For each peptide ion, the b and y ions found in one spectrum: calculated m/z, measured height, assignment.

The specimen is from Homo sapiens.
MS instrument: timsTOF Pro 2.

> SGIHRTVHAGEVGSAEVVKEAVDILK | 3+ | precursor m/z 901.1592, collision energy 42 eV
productMz 260.197 RelativeIntensity 33 ann y2, productMz 294.192 RelativeIntensity 46 ann y5(2+), productMz 373.281 RelativeIntensity 73 ann y3, productMz 395.204 RelativeIntensity 44 ann b4, productMz 444.744 RelativeIntensity 74 ann b8(2+), productMz 488.308 RelativeIntensity 61 ann y4, productMz 551.305 RelativeIntensity 43 ann b5, productMz 573.294 RelativeIntensity 99 ann b11(2+), productMz 587.376 RelativeIntensity 35 ann y5, productMz 621.869 RelativeIntensity 68 ann y11(2+),
productMz 622.828 RelativeIntensity 68 ann b12(2+), productMz 651.339 RelativeIntensity 53 ann b13(2+), productMz 657.387 RelativeIntensity 50 ann y12(2+), productMz 658.413 RelativeIntensity 48 ann y6, productMz 694.855 RelativeIntensity 81 ann b14(2+), productMz 730.374 RelativeIntensity 54 ann b15(2+), productMz 751.421 RelativeIntensity 21 ann b7, productMz 778.948 RelativeIntensity 42 ann y15(2+), productMz 787.456 RelativeIntensity 37 ann y7, productMz 794.895 RelativeIntensity 60 ann b16(2+),
productMz 844.429 RelativeIntensity 5 ann b17(2+), productMz 871.980 RelativeIntensity 45 ann y17(2+), productMz 888.480 RelativeIntensity 46 ann b8, productMz 893.963 RelativeIntensity 68 ann b18(2+), productMz 907.499 RelativeIntensity 44 ann y18(2+), productMz 915.551 RelativeIntensity 26 ann y8, productMz 958.011 RelativeIntensity 60 ann b19(2+), productMz 959.517 RelativeIntensity 25 ann b9, productMz 1014.619 RelativeIntensity 47 ann y9, productMz 1022.532 RelativeIntensity 29 ann b20(2+),
productMz 1107.585 RelativeIntensity 35 ann b22(2+), productMz 1113.688 RelativeIntensity 47 ann y10, productMz 1165.098 RelativeIntensity 21 ann b23(2+), productMz 1221.640 RelativeIntensity 52 ann b24(2+), productMz 1242.730 RelativeIntensity 25 ann y11, productMz 1244.649 RelativeIntensity 26 ann b12, productMz 1278.182 RelativeIntensity 49 ann b25(2+), productMz 1279.208 RelativeIntensity 100 ann y24(2+), productMz 1301.671 RelativeIntensity 46 ann b13, productMz 1313.767 RelativeIntensity 24 ann y12,
productMz 1457.821 RelativeIntensity 11 ann y14, productMz 1556.889 RelativeIntensity 49 ann y15

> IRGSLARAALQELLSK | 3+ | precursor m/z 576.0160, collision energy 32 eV
productMz 234.145 RelativeIntensity 26 ann y2, productMz 270.192 RelativeIntensity 4 ann b2, productMz 327.214 RelativeIntensity 4 ann b3, productMz 347.229 RelativeIntensity 28 ann y3, productMz 377.738 RelativeIntensity 11 ann b7(2+), productMz 413.256 RelativeIntensity 8 ann b8(2+), productMz 414.246 RelativeIntensity 4 ann b4, productMz 415.753 RelativeIntensity 8 ann y7(2+), productMz 448.775 RelativeIntensity 9 ann b9(2+), productMz 460.313 RelativeIntensity 16 ann y4,
productMz 486.790 RelativeIntensity 5 ann y9(2+), productMz 505.317 RelativeIntensity 20 ann b10(2+), productMz 527.330 RelativeIntensity 6 ann b5, productMz 569.346 RelativeIntensity 22 ann b11(2+), productMz 589.356 RelativeIntensity 4 ann y5, productMz 598.367 RelativeIntensity 7 ann b6, productMz 600.359 RelativeIntensity 5 ann y11(2+), productMz 633.867 RelativeIntensity 100 ann b12(2+), productMz 656.901 RelativeIntensity 8 ann y12(2+), productMz 690.410 RelativeIntensity 69 ann b13(2+),
productMz 700.417 RelativeIntensity 3 ann y13(2+), productMz 717.414 RelativeIntensity 5 ann y6, productMz 728.928 RelativeIntensity 3 ann y14(2+), productMz 746.952 RelativeIntensity 69 ann b14(2+), productMz 790.468 RelativeIntensity 39 ann b15(2+), productMz 806.978 RelativeIntensity 5 ann y15(2+), productMz 830.498 RelativeIntensity 9 ann y7, productMz 896.542 RelativeIntensity 3 ann b9, productMz 901.535 RelativeIntensity 5 ann y8, productMz 972.572 RelativeIntensity 4 ann y9,
productMz 1128.674 RelativeIntensity 1 ann y10, productMz 1266.728 RelativeIntensity 3 ann b12

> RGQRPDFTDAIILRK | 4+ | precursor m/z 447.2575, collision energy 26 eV
productMz 298.175 RelativeIntensity 21 ann b5(2+), productMz 303.214 RelativeIntensity 13 ann y2, productMz 321.737 RelativeIntensity 19 ann y5(2+), productMz 355.688 RelativeIntensity 15 ann b6(2+), productMz 416.298 RelativeIntensity 22 ann y3, productMz 429.222 RelativeIntensity 19 ann b7(2+), productMz 479.746 RelativeIntensity 16 ann b8(2+), productMz 529.382 RelativeIntensity 58 ann y4, productMz 537.260 RelativeIntensity 100 ann b9(2+), productMz 572.778 RelativeIntensity 49 ann b10(2+),
productMz 629.320 RelativeIntensity 13 ann b11(2+), productMz 642.466 RelativeIntensity 14 ann y5, productMz 685.862 RelativeIntensity 12 ann b12(2+), productMz 710.369 RelativeIntensity 9 ann b6, productMz 713.503 RelativeIntensity 10 ann y6, productMz 828.530 RelativeIntensity 12 ann y7, productMz 857.438 RelativeIntensity 10 ann b7, productMz 1073.512 RelativeIntensity 12 ann b9, productMz 1257.633 RelativeIntensity 7 ann b11

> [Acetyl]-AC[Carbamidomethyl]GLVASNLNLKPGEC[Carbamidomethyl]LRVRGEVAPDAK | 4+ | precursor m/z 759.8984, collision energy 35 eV
productMz 331.107 RelativeIntensity 86 ann b3, productMz 444.191 RelativeIntensity 99 ann b4, productMz 501.267 RelativeIntensity 94 ann y5, productMz 543.260 RelativeIntensity 52 ann b5, productMz 614.297 RelativeIntensity 46 ann b6, productMz 828.928 RelativeIntensity 52 ann y15(2+), productMz 877.454 RelativeIntensity 100 ann y16(2+), productMz 928.456 RelativeIntensity 42 ann b9, productMz 942.500 RelativeIntensity 44 ann y9, productMz 998.044 RelativeIntensity 66 ann y18(2+),
productMz 998.509 RelativeIntensity 66 ann b18(2+), productMz 1055.065 RelativeIntensity 62 ann y19(2+), productMz 1212.145 RelativeIntensity 39 ann y22(2+)

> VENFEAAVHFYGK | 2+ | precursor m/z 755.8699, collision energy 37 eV
productMz 204.134 RelativeIntensity 24 ann y2, productMz 229.118 RelativeIntensity 17 ann b2, productMz 343.161 RelativeIntensity 62 ann b3, productMz 367.198 RelativeIntensity 41 ann y3, productMz 490.230 RelativeIntensity 31 ann b4, productMz 514.266 RelativeIntensity 50 ann y4, productMz 619.272 RelativeIntensity 38 ann b5, productMz 651.325 RelativeIntensity 100 ann y5, productMz 690.309 RelativeIntensity 19 ann b6, productMz 750.393 RelativeIntensity 29 ann y6,
productMz 761.346 RelativeIntensity 21 ann b7, productMz 821.430 RelativeIntensity 51 ann y7, productMz 860.415 RelativeIntensity 28 ann b8, productMz 892.468 RelativeIntensity 93 ann y8, productMz 997.474 RelativeIntensity 15 ann b9, productMz 1021.510 RelativeIntensity 76 ann y9, productMz 1144.542 RelativeIntensity 10 ann b10, productMz 1168.579 RelativeIntensity 19 ann y10, productMz 1282.621 RelativeIntensity 27 ann y11, productMz 1307.605 RelativeIntensity 11 ann b11,
productMz 1364.627 RelativeIntensity 7 ann b12, productMz 1411.664 RelativeIntensity 13 ann y12

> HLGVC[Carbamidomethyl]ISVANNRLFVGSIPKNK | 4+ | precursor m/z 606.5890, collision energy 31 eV
productMz 251.150 RelativeIntensity 40 ann b2, productMz 261.156 RelativeIntensity 40 ann y2, productMz 384.197 RelativeIntensity 58 ann b7(2+), productMz 407.240 RelativeIntensity 44 ann b4, productMz 421.758 RelativeIntensity 40 ann y8(2+), productMz 433.731 RelativeIntensity 41 ann b8(2+), productMz 469.250 RelativeIntensity 52 ann b9(2+), productMz 486.303 RelativeIntensity 45 ann y4, productMz 567.271 RelativeIntensity 100 ann b5, productMz 599.388 RelativeIntensity 28 ann y5,
productMz 680.355 RelativeIntensity 55 ann b6, productMz 686.420 RelativeIntensity 24 ann y6, productMz 686.907 RelativeIntensity 18 ann y12(2+), productMz 717.885 RelativeIntensity 54 ann b13(2+), productMz 743.441 RelativeIntensity 37 ann y7, productMz 743.928 RelativeIntensity 52 ann y13(2+), productMz 767.387 RelativeIntensity 45 ann b7, productMz 779.447 RelativeIntensity 78 ann y14(2+), productMz 791.420 RelativeIntensity 36 ann b14(2+), productMz 828.981 RelativeIntensity 48 ann y15(2+),
productMz 840.954 RelativeIntensity 27 ann b15(2+), productMz 842.509 RelativeIntensity 17 ann y8, productMz 866.455 RelativeIntensity 23 ann b8, productMz 869.464 RelativeIntensity 39 ann b16(2+), productMz 872.497 RelativeIntensity 64 ann y16(2+), productMz 912.981 RelativeIntensity 45 ann b17(2+), productMz 929.039 RelativeIntensity 79 ann y17(2+), productMz 1009.054 RelativeIntensity 30 ann y18(2+)

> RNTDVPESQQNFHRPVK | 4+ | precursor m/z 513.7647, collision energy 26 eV
productMz 244.117 RelativeIntensity 42 ann b4(2+), productMz 271.151 RelativeIntensity 24 ann b2, productMz 343.234 RelativeIntensity 15 ann y3, productMz 372.199 RelativeIntensity 20 ann b3, productMz 487.226 RelativeIntensity 100 ann b4, productMz 499.335 RelativeIntensity 25 ann y4, productMz 513.286 RelativeIntensity 10 ann y8(2+), productMz 577.315 RelativeIntensity 22 ann y9(2+), productMz 586.294 RelativeIntensity 55 ann b5, productMz 620.831 RelativeIntensity 36 ann y10(2+),
productMz 636.394 RelativeIntensity 22 ann y5, productMz 683.347 RelativeIntensity 16 ann b6, productMz 685.352 RelativeIntensity 36 ann y11(2+), productMz 733.879 RelativeIntensity 58 ann y12(2+), productMz 783.413 RelativeIntensity 22 ann y13(2+), productMz 783.462 RelativeIntensity 10 ann y6, productMz 812.390 RelativeIntensity 14 ann b7, productMz 897.505 RelativeIntensity 18 ann y7, productMz 899.422 RelativeIntensity 29 ann b8, productMz 953.469 RelativeIntensity 18 ann b16(2+),
productMz 1025.564 RelativeIntensity 13 ann y8, productMz 1240.655 RelativeIntensity 7 ann y10

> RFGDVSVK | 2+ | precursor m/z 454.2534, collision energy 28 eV
productMz 432.282 RelativeIntensity 51 ann y4, productMz 476.225 RelativeIntensity 37 ann b4, productMz 575.294 RelativeIntensity 55 ann b5, productMz 662.326 RelativeIntensity 100 ann b6, productMz 761.394 RelativeIntensity 38 ann b7

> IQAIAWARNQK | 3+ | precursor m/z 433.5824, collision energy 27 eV
productMz 242.150 RelativeIntensity 22 ann b2, productMz 275.171 RelativeIntensity 37 ann y2, productMz 313.187 RelativeIntensity 28 ann b3, productMz 389.214 RelativeIntensity 29 ann y3, productMz 401.720 RelativeIntensity 51 ann y6(2+), productMz 437.238 RelativeIntensity 79 ann y7(2+), productMz 493.780 RelativeIntensity 37 ann y8(2+), productMz 497.308 RelativeIntensity 40 ann b5, productMz 529.299 RelativeIntensity 62 ann y9(2+), productMz 545.315 RelativeIntensity 35 ann y4,
productMz 593.328 RelativeIntensity 33 ann y10(2+), productMz 616.353 RelativeIntensity 42 ann y5, productMz 802.432 RelativeIntensity 100 ann y6, productMz 873.469 RelativeIntensity 74 ann y7, productMz 986.553 RelativeIntensity 26 ann y8, productMz 1057.590 RelativeIntensity 8 ann y9

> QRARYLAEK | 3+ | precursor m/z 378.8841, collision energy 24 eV
productMz 285.167 RelativeIntensity 36 ann b2, productMz 338.188 RelativeIntensity 75 ann b5(2+), productMz 347.193 RelativeIntensity 28 ann y3, productMz 356.204 RelativeIntensity 35 ann b3, productMz 394.730 RelativeIntensity 54 ann b6(2+), productMz 430.248 RelativeIntensity 89 ann b7(2+), productMz 494.770 RelativeIntensity 100 ann b8(2+), productMz 503.793 RelativeIntensity 40 ann y8(2+), productMz 512.305 RelativeIntensity 29 ann b4, productMz 623.340 RelativeIntensity 45 ann y5,
productMz 788.453 RelativeIntensity 20 ann b6

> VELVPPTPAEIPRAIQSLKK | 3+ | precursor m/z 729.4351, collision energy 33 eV
productMz 229.118 RelativeIntensity 15 ann b2, productMz 342.202 RelativeIntensity 46 ann b3, productMz 441.271 RelativeIntensity 36 ann b4, productMz 538.324 RelativeIntensity 19 ann b5, productMz 635.376 RelativeIntensity 14 ann b6, productMz 776.464 RelativeIntensity 16 ann y14(2+), productMz 824.991 RelativeIntensity 24 ann y15(2+), productMz 873.517 RelativeIntensity 100 ann y16(2+), productMz 979.594 RelativeIntensity 25 ann y18(2+), productMz 1146.641 RelativeIntensity 19 ann b11